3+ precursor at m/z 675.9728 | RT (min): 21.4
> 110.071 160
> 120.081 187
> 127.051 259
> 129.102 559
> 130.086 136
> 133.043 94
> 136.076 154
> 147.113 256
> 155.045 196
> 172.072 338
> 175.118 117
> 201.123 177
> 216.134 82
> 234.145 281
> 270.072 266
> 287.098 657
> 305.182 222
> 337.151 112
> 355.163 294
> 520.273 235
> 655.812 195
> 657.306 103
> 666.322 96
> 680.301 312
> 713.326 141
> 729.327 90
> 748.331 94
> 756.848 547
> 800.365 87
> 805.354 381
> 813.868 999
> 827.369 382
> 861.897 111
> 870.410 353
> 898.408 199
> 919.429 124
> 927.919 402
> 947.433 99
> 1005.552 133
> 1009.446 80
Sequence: GNDLNSDRQQAFC[+57.0215]SQASK
Certainty: very strong
PTMs: carbamidomethylation on C13 | Formula: C80H128N28O32S | Precursor error: -0.2 ppm | Intensity explained: 79% | Backbone bonds with an ion: 13 of 17 | Residues whose order the peaks leave open: G1-N2, R8-Q10, S14-Q15
Identified fragments:
| m/z | ion |
|---|---|
| 813.868 | y14^2 |
| 287.098 | b3 |
| 129.102 | y1-18 |
| 756.848 | y13^2 |
| 927.919 | y16^2 |
| 827.369 | y7 |
| 805.354 | y14-17^2 |
| 870.410 | y15^2 |
| 172.072 | b2 |
| 680.301 | y6 |
| 234.145 | y2 |
| 270.072 | b3-17 |
| 147.113 | y1 |
| 520.273 | y5 |
| 305.182 | y3 |
| 898.408 | y8 |
| 155.045 | b2-17 |
| 655.812 | y11^2 |
| 120.081 | immonium F |
| 713.326 | y12^2 |
| 130.086 | y1-17 |
| 861.897 | y15-17^2 |
| 133.043 | immonium C(cam) |
| 748.331 | y13-17^2 |
| 216.134 | y2-18 |
| 1009.446 | y9-17 |

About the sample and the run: Conditions of this sample: run type: standard. MS2 fragmentation method: HCD. Material: synthetic peptides.